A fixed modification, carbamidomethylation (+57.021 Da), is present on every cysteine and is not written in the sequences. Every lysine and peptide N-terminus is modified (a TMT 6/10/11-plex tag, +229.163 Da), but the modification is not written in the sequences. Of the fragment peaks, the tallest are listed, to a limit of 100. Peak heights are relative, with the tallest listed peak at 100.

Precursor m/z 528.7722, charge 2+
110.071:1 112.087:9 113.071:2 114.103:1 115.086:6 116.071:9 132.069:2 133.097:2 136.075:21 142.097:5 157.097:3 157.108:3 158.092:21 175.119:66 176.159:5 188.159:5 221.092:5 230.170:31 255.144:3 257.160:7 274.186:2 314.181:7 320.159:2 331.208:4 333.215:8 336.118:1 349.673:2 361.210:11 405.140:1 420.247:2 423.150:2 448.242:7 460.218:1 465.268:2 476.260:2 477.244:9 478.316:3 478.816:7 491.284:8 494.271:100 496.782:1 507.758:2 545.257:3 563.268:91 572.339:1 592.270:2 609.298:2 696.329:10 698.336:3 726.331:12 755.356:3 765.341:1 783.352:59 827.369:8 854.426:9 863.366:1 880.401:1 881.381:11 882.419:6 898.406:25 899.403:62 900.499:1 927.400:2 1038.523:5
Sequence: MSDYGVR (confidence 99%)
Mods: only the fixed ones
Chemical formula: C42[13C]4H74N11[15N]O14S
Theoretical neutral mass: 1055.5273 Da
Error: +2.4 ppm
Explained intensity: 74%
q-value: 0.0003
Organism: Nematostella vectensis
Peak labels: 112.087: imm. R-NH3, 136.075: imm. Y, 157.097: GV internal, 157.108: y1-H2O, 158.092: y1-NH3, 175.119: y1, 221.092: YG internal, 230.170: whole tag, 257.160: y2-NH3, 274.186: y2, 314.181: y3-NH3, 320.159: YGV internal, 331.208: y3, 333.215: a1, 336.118: DYG internal, 361.210: b1, 420.247: a2, 423.150: SDYG internal, 448.242: b2, 476.260: y4-H2O, 477.244: y4-NH3, 494.271: y4, 545.257: b3-H2O, 563.268: b3, 592.270: y5-NH3, 609.298: y5, 696.329: y6, 698.336: a4, 726.331: b4, 755.356: a5, 765.341: b5-H2O, 783.352: b5, 854.426: a6, 882.419: b6

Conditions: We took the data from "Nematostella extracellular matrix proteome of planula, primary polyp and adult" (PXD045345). Taxon: Nematostella vectensis. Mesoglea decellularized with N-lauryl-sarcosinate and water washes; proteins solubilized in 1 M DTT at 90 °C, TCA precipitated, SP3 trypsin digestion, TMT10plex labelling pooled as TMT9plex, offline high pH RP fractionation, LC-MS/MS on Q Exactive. Sample details: material: decellularized mesoglea (extracellular matrix). Protein digestion was performed with trypsin. Source instrument: Q Exactive.